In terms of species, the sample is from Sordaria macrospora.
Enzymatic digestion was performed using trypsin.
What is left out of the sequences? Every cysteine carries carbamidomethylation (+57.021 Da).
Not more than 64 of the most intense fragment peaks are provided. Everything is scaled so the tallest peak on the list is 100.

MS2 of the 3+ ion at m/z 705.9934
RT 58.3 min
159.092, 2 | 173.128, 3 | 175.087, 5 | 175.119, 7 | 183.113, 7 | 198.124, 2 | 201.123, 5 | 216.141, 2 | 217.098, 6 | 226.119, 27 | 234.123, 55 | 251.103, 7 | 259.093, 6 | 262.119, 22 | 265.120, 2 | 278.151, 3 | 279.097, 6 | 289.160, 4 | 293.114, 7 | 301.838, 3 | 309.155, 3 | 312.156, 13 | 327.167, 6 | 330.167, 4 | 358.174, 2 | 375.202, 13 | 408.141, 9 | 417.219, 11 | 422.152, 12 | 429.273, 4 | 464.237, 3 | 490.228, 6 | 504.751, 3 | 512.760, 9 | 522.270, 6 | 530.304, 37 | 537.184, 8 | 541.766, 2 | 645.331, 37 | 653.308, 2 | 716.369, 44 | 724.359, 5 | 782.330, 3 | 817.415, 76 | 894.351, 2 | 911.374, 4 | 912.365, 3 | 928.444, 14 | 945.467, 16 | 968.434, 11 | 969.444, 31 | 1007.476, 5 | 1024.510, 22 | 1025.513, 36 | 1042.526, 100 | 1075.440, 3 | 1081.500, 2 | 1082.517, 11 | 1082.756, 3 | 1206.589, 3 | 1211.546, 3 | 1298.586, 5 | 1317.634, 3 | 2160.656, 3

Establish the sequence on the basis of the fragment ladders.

The 3+ precursor at m/z 705.9934 corresponds to a neutral mass of 2114.958 Da.

We read the y series from the C-terminus, starting from water plus a proton (19.018):
y1 175.119: +156.101 = R
y2 289.160: +114.041 = N
y3 417.219: +128.059 = Q
y4 530.304: +113.085 = L/I
y5 645.331: +115.027 = D
y6 716.369: +71.038 = A
y7 817.415: +101.046 = T
y8 945.467: +128.052 = Q
y9 1042.526: +97.059 = P
How far from the last y ion to MH+? 1073.44 = a gap, not read here

b ions read from the N-terminal end; the starting point is a proton (1.007):
b2 262.119: +261.112 = possibly F + N
b3 375.202: +113.083 = L/I
b4 490.228: +115.026 = D
b6 782.330: +292.102 = possibly E + Y
b7 911.374: +129.044 = E

Joining the ladders at b 911.374 and y 1042.526: 163.07 = Y

That gives <261.112>LD<292.102>EYPQTADLQNR; these steps do not settle the rest. Each L may be isoleucine.

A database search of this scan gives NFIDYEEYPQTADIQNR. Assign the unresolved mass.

261.112 = NF (calculated 261.111)
292.102 = YE (calculated 292.106)
Its calculated mass is 2114.955 Da, and the precursor gives 2114.958.

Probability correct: 0.99
Marked peaks: 1042.526 = y9; 817.415 = y7; 234.123 = a2; 716.369 = y6; 530.304 = y4; 645.331 = y5; 1025.513 = y9-NH3; 226.119 = internal PQ; 262.119 = b2; 1024.510 = y9-H2O; 945.467 = y8; 928.444 = y8-NH3; 375.202 = b3; 422.152 = internal YEE; 417.219 = y3; 512.760 = y9-H2O++; 408.141 = internal DYE; 537.184 = internal DYEE; 251.103 = internal DY-CO; 293.114 = internal YE; 175.119 = y1; 279.097 = internal DY; 327.167 = internal PQT; 259.093 = internal EE; 490.228 = b4; 911.374 = b7; 289.160 = y2; 464.237 = y8-H2O++; 782.330 = b6; 309.155 = internal PQT-H2O; 894.351 = b7-NH3; 198.124 = internal PQ-CO; 358.174 = b3-NH3; 265.120 = internal YE-CO